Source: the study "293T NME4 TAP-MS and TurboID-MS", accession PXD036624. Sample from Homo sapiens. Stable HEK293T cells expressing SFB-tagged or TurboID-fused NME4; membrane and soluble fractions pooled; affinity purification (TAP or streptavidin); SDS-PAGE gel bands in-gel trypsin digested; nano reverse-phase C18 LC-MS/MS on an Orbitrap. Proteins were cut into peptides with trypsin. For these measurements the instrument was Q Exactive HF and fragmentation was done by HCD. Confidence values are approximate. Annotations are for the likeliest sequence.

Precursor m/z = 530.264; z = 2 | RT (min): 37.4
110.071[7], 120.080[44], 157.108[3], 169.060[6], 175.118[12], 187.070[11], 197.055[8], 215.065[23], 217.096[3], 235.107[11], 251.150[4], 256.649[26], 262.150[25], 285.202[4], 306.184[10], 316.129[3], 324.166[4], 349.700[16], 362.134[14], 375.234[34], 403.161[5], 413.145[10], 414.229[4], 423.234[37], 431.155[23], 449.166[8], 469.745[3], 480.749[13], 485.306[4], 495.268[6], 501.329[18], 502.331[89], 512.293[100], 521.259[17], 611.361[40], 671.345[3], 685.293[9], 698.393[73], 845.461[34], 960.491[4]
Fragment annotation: 175.12 [y1]; 262.15 [y2]; 375.23 [y3]; 512.29 [y4]; 256.65 [y4^2+]; 611.36 [y5]; 306.18 [y5^2+]; 698.39 [y6]; 349.70 [y6^2+]; 845.46 [y7]; 423.23 [y7^2+]; 960.49 [y8]; 480.75 [y8^2+]; 215.07 [b2]; 362.13 [b3]; 449.17 [b4]; 685.29 [b6]; 157.11 [y1-H2O]; 495.27 [y4-NH3]; 414.23 [y7-H2O^2+]; 197.06 [b2-H2O]; 431.16 [b4-H2O]; 187.07 [a2]; 521.26 [p-H2O^2+]; 217.10 [internal-FS-H2O]; 235.11 [internal-FS]; 251.15 [internal-HI]; 324.17 [internal-SVH]; 110.07 [imm. H]; 120.08 [imm. F]
Putative peptide: (+42.01)-GDFSVHISR [90%]
Formula: C46H70N14O15
Calculated mass: 1058.5145 Da
Bonds covered: 8 of 8
Source protein: Nucleoside diphosphate kinase, mitochondrial (NME4, O00746)
Organism: Homo sapiens
Neutral mass: 1058.513 Da